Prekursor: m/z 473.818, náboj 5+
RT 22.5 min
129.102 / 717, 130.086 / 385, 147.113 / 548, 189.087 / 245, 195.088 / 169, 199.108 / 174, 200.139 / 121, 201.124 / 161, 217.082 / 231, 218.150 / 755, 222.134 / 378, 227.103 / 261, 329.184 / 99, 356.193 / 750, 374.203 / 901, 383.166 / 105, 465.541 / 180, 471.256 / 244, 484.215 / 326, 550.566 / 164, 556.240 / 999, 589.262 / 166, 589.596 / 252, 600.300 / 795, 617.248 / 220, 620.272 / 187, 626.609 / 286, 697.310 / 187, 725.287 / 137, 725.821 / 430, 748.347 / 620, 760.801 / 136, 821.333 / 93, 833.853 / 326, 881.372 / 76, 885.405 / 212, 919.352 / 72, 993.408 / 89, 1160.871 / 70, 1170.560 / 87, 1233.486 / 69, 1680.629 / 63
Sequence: KSASPEVSEGHENQHGQESEAK
Probability correct: 90%
Molecular formula: C95H149N31O40
Theoretical neutral mass: 2364.0578 Da
Matched intensity: 82%
Backbone bonds with an ion: 10 of 21
Protein match: Ribonuclease H1 (RNASEH1, O60930)
Location: 73-94
Measured neutral mass: 2364.054 Da
Residues the ladder does not order: K1-S4, S8-E9, H11-Q14, G16-E20
Interpreted peaks: 129.102 (y1-H2O), 130.086 (y1-NH3), 147.113 (y1), 189.087 (int(SE-CO)), 195.088 (int(GH)), 199.108 (b2-NH3), 200.139 (y2-H2O), 201.124 (y2-NH3), 217.082 (int(SE)), 218.150 (y2), 227.103 (int(PE)), 329.184 (y3-H2O), 356.193 (b4-H2O), 374.203 (b4), 471.256 (b5), 484.215 (y13^3+), 556.240 (y15^3+), 589.262 (y16^3+), 589.596 (y16^3+ iso1), 600.300 (b6), 620.272 (y11-NH3^2+), 697.310 (y12^2+), 725.821 (y13^2+), 748.347 (y7), 833.853 (y15^2+), 885.405 (y8)

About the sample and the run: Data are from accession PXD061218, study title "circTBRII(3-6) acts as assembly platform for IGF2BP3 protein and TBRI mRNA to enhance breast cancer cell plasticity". The sample is from Homo sapiens. Proteins were subjected to digestion with trypsin. Run on Orbitrap Exploris 480, fragmented with HCD.